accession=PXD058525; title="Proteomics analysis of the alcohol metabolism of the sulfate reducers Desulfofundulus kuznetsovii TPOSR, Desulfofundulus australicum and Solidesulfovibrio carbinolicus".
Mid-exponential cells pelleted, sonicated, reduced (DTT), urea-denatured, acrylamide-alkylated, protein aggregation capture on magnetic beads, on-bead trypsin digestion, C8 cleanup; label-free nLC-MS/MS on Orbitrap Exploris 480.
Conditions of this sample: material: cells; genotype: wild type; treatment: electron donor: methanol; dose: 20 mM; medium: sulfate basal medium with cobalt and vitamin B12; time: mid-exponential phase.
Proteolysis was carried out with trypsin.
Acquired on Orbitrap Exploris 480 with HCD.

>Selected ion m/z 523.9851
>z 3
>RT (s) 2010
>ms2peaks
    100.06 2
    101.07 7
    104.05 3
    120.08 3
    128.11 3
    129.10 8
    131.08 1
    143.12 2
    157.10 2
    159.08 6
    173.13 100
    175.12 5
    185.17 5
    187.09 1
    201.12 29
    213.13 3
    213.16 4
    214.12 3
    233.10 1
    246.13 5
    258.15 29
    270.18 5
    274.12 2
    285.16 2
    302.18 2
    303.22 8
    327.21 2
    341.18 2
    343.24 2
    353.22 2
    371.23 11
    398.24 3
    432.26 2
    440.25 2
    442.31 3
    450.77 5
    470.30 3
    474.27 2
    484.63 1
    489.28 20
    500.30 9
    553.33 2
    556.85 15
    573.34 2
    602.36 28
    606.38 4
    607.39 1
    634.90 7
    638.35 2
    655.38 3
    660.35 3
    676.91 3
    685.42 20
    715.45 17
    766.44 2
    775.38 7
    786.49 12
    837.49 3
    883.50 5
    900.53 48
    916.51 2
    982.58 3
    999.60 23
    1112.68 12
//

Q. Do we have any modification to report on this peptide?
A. No reportable modification.

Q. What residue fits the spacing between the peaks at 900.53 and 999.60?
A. Gap: 99.07 | Match: valine (V) | Residue mass: 99.07

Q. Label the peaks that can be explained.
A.
173.13 a2
900.53 y8
201.12 b2
258.15 internal EK
602.36 y5
999.60 y9
489.28 y4
685.42 y13++
715.45 y6
556.85 y10++
786.49 y7
1112.68 y10
371.23 internal TGVL
500.30 y9++
303.22 y2
129.10 internal GV-CO
634.90 y12++
159.08 internal TG
175.12 y1
450.77 y8++
883.50 y8-NH3
185.17 internal VL-CO
270.18 internal GVL
213.16 internal VL
606.38 y11++
982.58 y9-NH3
837.49 b9-H2O
398.24 internal LVNA
214.12 internal VN
676.91 y13-NH3++
285.16 internal VNA
766.44 b8-H2O
327.21 internal LVN
157.10 internal GV
341.18 b4-H2O
432.26 y3
553.33 b6-H2O
440.25 b5-H2O
302.18 b3
131.08 internal TG-CO

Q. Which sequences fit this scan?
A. {"TVTGVLVNAIIGEKR": 0.99}

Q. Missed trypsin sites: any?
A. The missed-cleavage count is 1, with no cut after K14.